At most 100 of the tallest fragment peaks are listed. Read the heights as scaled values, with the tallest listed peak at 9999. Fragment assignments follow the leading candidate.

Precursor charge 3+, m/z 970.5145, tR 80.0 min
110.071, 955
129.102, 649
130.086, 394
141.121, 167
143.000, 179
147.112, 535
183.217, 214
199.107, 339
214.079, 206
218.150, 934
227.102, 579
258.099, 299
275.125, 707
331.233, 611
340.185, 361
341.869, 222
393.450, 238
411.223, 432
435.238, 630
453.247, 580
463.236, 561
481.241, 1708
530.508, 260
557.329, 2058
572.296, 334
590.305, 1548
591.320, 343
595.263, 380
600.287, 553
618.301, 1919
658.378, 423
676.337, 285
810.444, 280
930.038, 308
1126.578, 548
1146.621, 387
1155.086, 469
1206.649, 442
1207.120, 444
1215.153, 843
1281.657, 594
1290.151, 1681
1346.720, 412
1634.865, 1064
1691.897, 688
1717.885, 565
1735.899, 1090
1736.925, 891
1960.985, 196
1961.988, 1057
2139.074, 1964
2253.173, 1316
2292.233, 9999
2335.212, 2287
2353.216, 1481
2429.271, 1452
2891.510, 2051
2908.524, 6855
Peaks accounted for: 147.112 (y1 +K), 218.150 (y2 +A), 331.233 (y3 +I), 557.329 (y5 +PE), 658.378 (y6 +T), 2292.233 (y20), 1146.621 (y20^2), 2429.271 (y21 +H), 1215.153 (y21^2), 481.241 (b4), 618.301 (b5 +H), 595.263 (b10^2), 2139.074 (b18), 1126.578 (b19^2 +I), 2353.216 (b20 +T), 1290.151 (b22^2 +PE), 129.102 (y1-H2O), 130.086 (y1-NH3), 1206.649 (y21-NH3^2), 463.236 (b4-H2O), 600.287 (b5-H2O), 2335.212 (b20-H2O), 453.247 (a4), 590.305 (a5), 199.107 (TP internal), 227.102 (PE internal), 275.125 (HH internal), 340.185 (PEI internal), 411.223 (PEIA internal), 110.071 (immonium H)
First choice: ETIHHPETDEIIIRPDELITPEIAK
Confidence: 0.90
Lower-ranked matches: n/a
Molecular formula: C129H209N33O43; Monoisotopic mass: 2908.5182 Da; Share of listed intensity explained: 63%; Cleavages seen: 9 of 24; Organism: Staphylococcus aureus; Observed mass: 2908.522 Da; Order not shown by the fragments: E1-H4, P6-E10, I11-L18, P21-E22

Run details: The sample is from Staphylococcus aureus. Peptides were produced with trypsin as the protease. Instrument of acquisition: Orbitrap Fusion Lumos.